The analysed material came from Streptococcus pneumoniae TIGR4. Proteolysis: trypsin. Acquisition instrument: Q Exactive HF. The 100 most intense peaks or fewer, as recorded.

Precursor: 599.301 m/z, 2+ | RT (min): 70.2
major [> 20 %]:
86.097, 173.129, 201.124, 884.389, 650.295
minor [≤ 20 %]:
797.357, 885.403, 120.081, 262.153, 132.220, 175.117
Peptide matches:
1. SLISFMQESR: very strong
Calculated mass: 1196.5860 Da | Bonds covered: 6 of 9 | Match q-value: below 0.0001 | Protein: Transporter, monovalent cation:proton antiporter-2 (CPA2) family (SP_0655, A0A0H2UP25) | Location: 589-598 | Measured neutral mass: 1196.587 Da | Order not shown by the fragments: S1-L2, M6-E8
Peak assignments: {"86.10": "immonium L/I", "120.08": "immonium F", "173.13": "a2", "175.12": "y1", "201.12": "b2", "262.15": "y2", "650.30": "y5", "797.36": "y6", "884.39": "y7"}